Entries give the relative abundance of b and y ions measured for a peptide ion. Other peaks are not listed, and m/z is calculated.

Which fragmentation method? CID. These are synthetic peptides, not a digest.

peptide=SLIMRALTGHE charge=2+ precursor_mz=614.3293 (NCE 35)
m/z 201.123; ab 6; ann b2+ / m/z 285.119; ab 19; ann y2+ / m/z 314.207; ab 7; ann b3+ / m/z 342.141; ab 19; ann y3+
m/z 392.209; ab 3; ann y7++ / m/z 393.239; ab 3; ann b7++ / m/z 443.188; ab 29; ann y4+ / m/z 443.763; ab 6; ann b8++
m/z 457.729; ab 12; ann y8++ / m/z 472.273; ab 3; ann b9++ / m/z 514.271; ab 50; ann y9++ / m/z 540.803; ab 100; ann b10++
m/z 556.273; ab 10; ann y5+ / m/z 570.813; ab 10; ann y10++ / m/z 601.349; ab 12; ann b5+ / m/z 627.310; ab 10; ann y6+
m/z 672.386; ab 12; ann b6+ / m/z 783.411; ab 15; ann y7+ / m/z 785.470; ab 72; ann b7+ / m/z 886.518; ab 53; ann b8+
m/z 914.451; ab 32; ann y8+ / m/z 943.539; ab 79; ann b9+ / m/z 1027.535; ab 19; ann y9+ / m/z 1080.598; ab 9; ann b10+

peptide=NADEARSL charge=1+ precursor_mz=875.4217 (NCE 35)
m/z 375.235; ab 2; ann y3+ / m/z 430.157; ab 2; ann b4+ / m/z 446.272; ab 45; ann y4+ / m/z 501.194; ab 3; ann b5+
m/z 575.315; ab 100; ann y5+ / m/z 657.295; ab 22; ann b6+ / m/z 690.342; ab 9; ann y6+ / m/z 744.327; ab 9; ann b7+
m/z 761.379; ab 5; ann y7+

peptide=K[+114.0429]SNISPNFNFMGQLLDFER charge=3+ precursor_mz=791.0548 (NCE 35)
m/z 279.156; ab 2; ann b4++ / m/z 304.162; ab 8; ann y2+ / m/z 330.177; ab 2; ann b2+ / m/z 340.174; ab 2; ann y5++
m/z 396.716; ab 2; ann y6++ / m/z 428.220; ab 2; ann b7++ / m/z 444.220; ab 3; ann b3+ / m/z 451.230; ab 38; ann y3+
m/z 460.745; ab 3; ann y7++ / m/z 489.256; ab 5; ann y8++ / m/z 501.754; ab 8; ann b8++ / m/z 554.776; ab 9; ann y9++
m/z 557.304; ab 38; ann b4+ / m/z 558.775; ab 19; ann b9++ / m/z 566.257; ab 100; ann y4+ / m/z 628.311; ab 20; ann y10++
m/z 632.309; ab 64; ann b10++ / m/z 644.336; ab 40; ann b5+ / m/z 679.341; ab 100; ann y5+ / m/z 685.332; ab 15; ann y11++
m/z 697.830; ab 54; ann b11++ / m/z 726.340; ab 14; ann b12++ / m/z 741.389; ab 10; ann b6+ / m/z 758.866; ab 21; ann y12++
m/z 815.888; ab 4; ann y13++ / m/z 846.912; ab 34; ann b14++ / m/z 855.432; ab 15; ann b7+ / m/z 864.414; ab 56; ann y14++
m/z 903.454; ab 76; ann b15++ / m/z 907.930; ab 27; ann y15++ / m/z 920.484; ab 19; ann y7+ / m/z 960.967; ab 26; ann b16++
m/z 964.472; ab 5; ann y16++ / m/z 977.505; ab 87; ann y8+ / m/z 1002.500; ab 13; ann b8+ / m/z 1021.494; ab 9; ann y17++
m/z 1034.501; ab 16; ann b17++ / m/z 1065.010; ab 8; ann y18++ / m/z 1099.023; ab 11; ann b18++ / m/z 1108.546; ab 40; ann y9+
m/z 1116.543; ab 9; ann b9+ / m/z 1255.614; ab 9; ann y10+ / m/z 1263.612; ab 7; ann b10+ / m/z 1369.657; ab 5; ann y11+
m/z 1394.652; ab 2; ann b11+ / m/z 1451.674; ab 2; ann b12+

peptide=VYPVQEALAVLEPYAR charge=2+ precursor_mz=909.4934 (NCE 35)
m/z 506.272; ab 97; ann y4+ / m/z 587.319; ab 1; ann b5+ / m/z 635.315; ab 100; ann y5+ / m/z 680.367; ab 1; ann y12++
m/z 716.361; ab 5; ann b6+ / m/z 748.399; ab 74; ann y6+ / m/z 778.428; ab 82; ann y14++ / m/z 787.398; ab 9; ann b7+
m/z 847.467; ab 50; ann y7+ / m/z 859.959; ab 3; ann y15++ / m/z 900.483; ab 16; ann b8+ / m/z 918.504; ab 37; ann y8+
m/z 971.520; ab 32; ann b9+ / m/z 1031.588; ab 14; ann y9+ / m/z 1070.588; ab 51; ann b10+ / m/z 1102.625; ab 10; ann y10+
m/z 1183.672; ab 56; ann b11+ / m/z 1231.668; ab 8; ann y11+ / m/z 1312.715; ab 51; ann b12+ / m/z 1359.727; ab 7; ann y12+
m/z 1555.848; ab 5; ann y14+ / m/z 1643.868; ab 2; ann b15+

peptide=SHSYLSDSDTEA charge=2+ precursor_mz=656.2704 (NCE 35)
m/z 219.098; ab 2; ann y2+ / m/z 320.145; ab 2; ann y3+ / m/z 475.194; ab 2; ann b4+ / m/z 496.701; ab 2; ann b9++
m/z 522.204; ab 5; ann y5+ / m/z 547.225; ab 12; ann b10++ / m/z 588.278; ab 13; ann b5+ / m/z 611.747; ab 100; ann b11++
m/z 612.754; ab 4; ann y11++ / m/z 637.231; ab 7; ann y6+ / m/z 675.310; ab 4; ann b6+ / m/z 724.263; ab 5; ann y7+
m/z 790.337; ab 9; ann b7+ / m/z 837.347; ab 1; ann y8+ / m/z 877.369; ab 5; ann b8+ / m/z 992.396; ab 14; ann b9+
m/z 1093.443; ab 19; ann b10+

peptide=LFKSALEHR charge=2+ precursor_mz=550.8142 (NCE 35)
m/z 175.119; ab 5; ann y1+ / m/z 261.160; ab 6; ann b2+ / m/z 277.656; ab 2; ann y4++ / m/z 312.178; ab 28; ann y2+
m/z 313.174; ab 3; ann y5++ / m/z 356.690; ab 1; ann y6++ / m/z 389.255; ab 7; ann b3+ / m/z 420.738; ab 71; ann y7++
m/z 441.220; ab 12; ann y3+ / m/z 476.287; ab 9; ann b4+ / m/z 494.272; ab 27; ann y8++ / m/z 625.342; ab 28; ann y5+
m/z 660.408; ab 6; ann b6+ / m/z 712.374; ab 100; ann y6+ / m/z 789.451; ab 12; ann b7+ / m/z 840.469; ab 28; ann y7+
m/z 926.509; ab 8; ann b8+

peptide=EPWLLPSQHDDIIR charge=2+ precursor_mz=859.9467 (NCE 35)
m/z 401.287; ab 3; ann y3+ / m/z 413.182; ab 1; ann b3+ / m/z 516.314; ab 3; ann y4+ / m/z 526.266; ab 4; ann b4+
m/z 540.775; ab 4; ann y9++ / m/z 597.317; ab 3; ann y10++ / m/z 631.341; ab 5; ann y5+ / m/z 639.350; ab 12; ann b5+
m/z 653.859; ab 3; ann y11++ / m/z 659.807; ab 1; ann b11++ / m/z 736.403; ab 2; ann b6+ / m/z 746.899; ab 20; ann y12++
m/z 768.400; ab 5; ann y6+ / m/z 772.891; ab 3; ann b13++ / m/z 795.425; ab 11; ann y13++ / m/z 823.435; ab 5; ann b7+
m/z 983.490; ab 2; ann y8+ / m/z 1080.543; ab 100; ann y9+ / m/z 1088.552; ab 2; ann b9+ / m/z 1193.627; ab 12; ann y10+
m/z 1203.579; ab 2; ann b10+ / m/z 1306.711; ab 2; ann y11+ / m/z 1318.606; ab 1; ann b11+ / m/z 1492.791; ab 1; ann y12+
m/z 1544.774; ab 2; ann b13+ / m/z 1589.844; ab 2; ann y13+

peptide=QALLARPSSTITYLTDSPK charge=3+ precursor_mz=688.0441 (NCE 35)
m/z 244.166; ab 4; ann y2+ / m/z 313.187; ab 6; ann b3+ / m/z 331.198; ab 17; ann y3+ / m/z 412.213; ab 4; ann y7++
m/z 426.271; ab 2; ann b4+ / m/z 446.225; ab 8; ann y4+ / m/z 462.767; ab 11; ann b9++ / m/z 513.291; ab 4; ann b10++
m/z 519.279; ab 4; ann y9++ / m/z 547.272; ab 28; ann y5+ / m/z 569.833; ab 9; ann b11++ / m/z 613.319; ab 6; ann y11++
m/z 620.356; ab 11; ann b12++ / m/z 653.409; ab 8; ann b6+ / m/z 656.835; ab 9; ann y12++ / m/z 660.356; ab 49; ann y6+
m/z 701.888; ab 2; ann b13++ / m/z 705.362; ab 6; ann y13++ / m/z 750.462; ab 8; ann b7+ / m/z 758.430; ab 6; ann b14++
m/z 783.412; ab 17; ann y14++ / m/z 808.954; ab 4; ann b15++ / m/z 818.931; ab 57; ann y15++ / m/z 823.420; ab 30; ann y7+
m/z 837.494; ab 2; ann b8+ / m/z 866.467; ab 8; ann b16++ / m/z 875.473; ab 53; ann y16++ / m/z 909.983; ab 6; ann b17++
m/z 924.526; ab 70; ann b9+ / m/z 932.015; ab 100; ann y17++ / m/z 967.533; ab 8; ann y18++ / m/z 1037.551; ab 6; ann y9+
m/z 1138.658; ab 4; ann b11+

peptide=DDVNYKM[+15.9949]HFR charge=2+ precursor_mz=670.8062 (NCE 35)
m/z 231.061; ab 1; ann b2+ / m/z 322.187; ab 7; ann y2+ / m/z 330.130; ab 3; ann b3+ / m/z 444.173; ab 5; ann b4+
m/z 449.224; ab 4; ann y6++ / m/z 459.246; ab 14; ann y3+ / m/z 506.245; ab 23; ann y7++ / m/z 555.779; ab 100; ann y8++
m/z 583.750; ab 2; ann b9++ / m/z 606.282; ab 23; ann y4+ / m/z 607.236; ab 15; ann b5+ / m/z 613.293; ab 48; ann y9++
m/z 734.377; ab 19; ann y5+ / m/z 735.331; ab 6; ann b6+ / m/z 882.366; ab 4; ann b7+ / m/z 897.440; ab 14; ann y6+
m/z 1011.483; ab 10; ann y7+ / m/z 1019.425; ab 5; ann b8+ / m/z 1166.494; ab 5; ann b9+

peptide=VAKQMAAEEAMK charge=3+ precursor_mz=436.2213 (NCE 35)
m/z 147.113; ab 7; ann y1+ / m/z 171.113; ab 6; ann b2+ / m/z 175.099; ab 4; ann y3++ / m/z 214.137; ab 1; ann b4++
m/z 239.620; ab 5; ann y4++ / m/z 278.153; ab 1; ann y2+ / m/z 279.657; ab 2; ann b5++ / m/z 299.208; ab 4; ann b3+
m/z 304.141; ab 5; ann y5++ / m/z 315.176; ab 12; ann b6++ / m/z 339.660; ab 10; ann y6++ / m/z 349.190; ab 6; ann y3+
m/z 350.694; ab 9; ann b7++ / m/z 375.179; ab 4; ann y7++ / m/z 415.215; ab 20; ann b8++ / m/z 427.266; ab 100; ann b4+
m/z 478.233; ab 8; ann y4+ / m/z 504.728; ab 6; ann y9++ / m/z 515.255; ab 6; ann b10++ / m/z 558.307; ab 18; ann b5+
m/z 568.776; ab 31; ann y10++ / m/z 580.776; ab 21; ann b11++ / m/z 604.294; ab 41; ann y11++ / m/z 607.276; ab 15; ann y5+
m/z 629.344; ab 11; ann b6+ / m/z 678.313; ab 32; ann y6+ / m/z 700.381; ab 4; ann b7+ / m/z 749.350; ab 3; ann y7+

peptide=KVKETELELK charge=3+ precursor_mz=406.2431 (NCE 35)
m/z 147.113; ab 8; ann y1+ / m/z 228.171; ab 4; ann b2+ / m/z 243.158; ab 8; ann b4++ / m/z 260.197; ab 100; ann y2+
m/z 358.203; ab 4; ann b6++ / m/z 366.711; ab 8; ann y6++ / m/z 389.239; ab 8; ann y3+ / m/z 479.266; ab 54; ann b8++
m/z 495.279; ab 12; ann y8++ / m/z 502.324; ab 25; ann y4+ / m/z 535.808; ab 17; ann b9++ / m/z 544.814; ab 38; ann y9++

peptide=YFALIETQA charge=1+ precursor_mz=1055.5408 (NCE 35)
m/z 311.139; ab 1; ann b2+ / m/z 382.176; ab 3; ann b3+ / m/z 448.204; ab 3; ann y4+ / m/z 495.260; ab 8; ann b4+
m/z 561.288; ab 6; ann y5+ / m/z 608.344; ab 22; ann b5+ / m/z 674.372; ab 5; ann y6+ / m/z 737.387; ab 29; ann b6+
m/z 745.409; ab 4; ann y7+ / m/z 838.435; ab 31; ann b7+ / m/z 966.493; ab 100; ann b8+

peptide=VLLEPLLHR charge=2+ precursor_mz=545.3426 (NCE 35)
m/z 175.119; ab 4; ann y1+ / m/z 213.160; ab 16; ann b2+ / m/z 312.178; ab 6; ann y2+ / m/z 318.203; ab 18; ann y5++
m/z 326.244; ab 10; ann b3+ / m/z 382.724; ab 2; ann y6++ / m/z 425.262; ab 5; ann y3+ / m/z 439.266; ab 32; ann y7++
m/z 455.286; ab 18; ann b4+ / m/z 458.287; ab 3; ann b8++ / m/z 495.808; ab 19; ann y8++ / m/z 538.346; ab 1; ann y4+
m/z 635.399; ab 100; ann y5+ / m/z 665.423; ab 2; ann b6+ / m/z 764.441; ab 31; ann y6+ / m/z 778.507; ab 3; ann b7+
m/z 877.525; ab 40; ann y7+ / m/z 915.566; ab 5; ann b8+ / m/z 990.609; ab 1; ann y8+

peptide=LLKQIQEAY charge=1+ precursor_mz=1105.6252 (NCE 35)
m/z 355.270; ab 2; ann b3+ / m/z 483.329; ab 16; ann b4+ / m/z 510.219; ab 1; ann y4+ / m/z 596.413; ab 19; ann b5+
m/z 623.304; ab 1; ann y5+ / m/z 724.472; ab 18; ann b6+ / m/z 751.362; ab 6; ann y6+ / m/z 853.514; ab 39; ann b7+
m/z 879.457; ab 32; ann y7+ / m/z 924.551; ab 100; ann b8+ / m/z 992.541; ab 1; ann y8+